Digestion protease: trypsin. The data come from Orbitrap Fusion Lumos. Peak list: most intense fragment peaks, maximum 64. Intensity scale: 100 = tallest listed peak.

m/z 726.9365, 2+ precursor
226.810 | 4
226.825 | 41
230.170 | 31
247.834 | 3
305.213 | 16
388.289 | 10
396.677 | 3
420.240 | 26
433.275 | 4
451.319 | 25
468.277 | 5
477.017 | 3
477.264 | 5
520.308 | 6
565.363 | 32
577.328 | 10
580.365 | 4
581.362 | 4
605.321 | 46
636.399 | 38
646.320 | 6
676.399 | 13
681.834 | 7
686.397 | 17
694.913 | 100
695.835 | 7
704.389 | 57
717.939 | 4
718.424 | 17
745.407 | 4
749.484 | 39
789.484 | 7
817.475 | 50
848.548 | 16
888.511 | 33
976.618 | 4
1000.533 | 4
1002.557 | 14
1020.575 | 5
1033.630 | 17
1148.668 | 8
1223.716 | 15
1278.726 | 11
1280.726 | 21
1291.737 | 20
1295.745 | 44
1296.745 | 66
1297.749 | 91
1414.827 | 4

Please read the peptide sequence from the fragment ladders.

Precursor record: m/z 726.9365 | charge 2+ | neutral mass 1451.858 Da.

y ladder as read from the C-terminus, with water plus a proton (19.018) as the base:
y1 451.319: +432.301 = K(+304.21)
y2 565.363: +114.044 = N
y3 636.399: +71.036 = A
y4 749.484: +113.085 = L/I
y5 848.548: +99.064 = V
y6 976.618: +128.070 = Q
y7 1033.630: +57.012 = G
Last y ion to whole peptide (MH+): 419.24 = D with the terminal +304.21

The b-ion series, read from the N-terminus, with a start of 1.007 (one proton):
b1 420.240: +419.233 = D with the terminal +304.21
b2 477.264: +57.024 = G
b3 605.321: +128.057 = Q
b4 704.389: +99.068 = V
b5 817.475: +113.086 = L/I
b6 888.511: +71.036 = A
b7 1002.557: +114.046 = N
Step from the last b ion to MH+ less water: 432.30 = K(+304.21)

The match is the peptide [TMTpro]-DGQVLANK[TMTpro]. Its calculated mass is 1451.859 Da. The mass differences alone cannot distinguish L from I.

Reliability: almost certain, 99%
What each peak is:
305.213 → tag ion
420.240 → b1+
451.319 → y1+
477.264 → b2+
565.363 → y2+
577.328 → a3+
605.321 → b3+
636.399 → y3+
676.399 → a4+
704.389 → b4+
718.424 → parent-NH3++
749.484 → y4+
789.484 → a5+
817.475 → b5+
848.548 → y5+
888.511 → b6+
976.618 → y6+
1002.557 → b7+
1033.630 → y7+